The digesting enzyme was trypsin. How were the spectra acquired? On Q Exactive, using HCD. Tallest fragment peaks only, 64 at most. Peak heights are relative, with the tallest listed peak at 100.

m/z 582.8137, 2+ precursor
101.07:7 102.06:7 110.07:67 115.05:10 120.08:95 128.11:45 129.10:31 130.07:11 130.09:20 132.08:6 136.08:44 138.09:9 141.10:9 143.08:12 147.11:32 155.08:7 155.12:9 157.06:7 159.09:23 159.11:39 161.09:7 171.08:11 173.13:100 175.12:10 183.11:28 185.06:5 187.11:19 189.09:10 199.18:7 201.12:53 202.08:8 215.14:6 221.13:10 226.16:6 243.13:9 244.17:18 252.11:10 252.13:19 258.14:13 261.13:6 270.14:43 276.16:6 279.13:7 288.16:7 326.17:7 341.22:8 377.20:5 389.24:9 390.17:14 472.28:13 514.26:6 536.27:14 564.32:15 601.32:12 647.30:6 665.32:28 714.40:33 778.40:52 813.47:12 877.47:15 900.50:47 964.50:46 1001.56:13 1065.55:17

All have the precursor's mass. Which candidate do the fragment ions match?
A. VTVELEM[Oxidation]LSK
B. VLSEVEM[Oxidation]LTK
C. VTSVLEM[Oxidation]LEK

Answer: C
Tally of matched b and y ions: 4 for A, 2 for B and 11 for C.

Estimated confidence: 99%
Peak labels: 147.11 = y1 +K, 276.16 = y2 +E, 389.24 = y3 +L, 536.27 = y4 +M[Oxidation], 665.32 = y5 +E, 778.40 = y6 +L, 877.47 = y7 +V, 964.50 = y8 +S, 1065.55 = y9 +T, 201.12 = b2 +VT, 288.16 = b3 +S, 129.10 = y1-H2O, 130.09 = y1-NH3, 258.14 = y2-H2O, 472.28 = y4-CH4SO, 647.30 = y5-H2O, 714.40 = y6-CH4SO, 813.47 = y7-CH4SO, 900.50 = y8-CH4SO, 1001.56 = y9-CH4SO, 183.11 = b2-H2O, 270.14 = b3-H2O, 173.13 = a2, 390.17 = int. LEM[Oxidation], 102.06 = imm(E)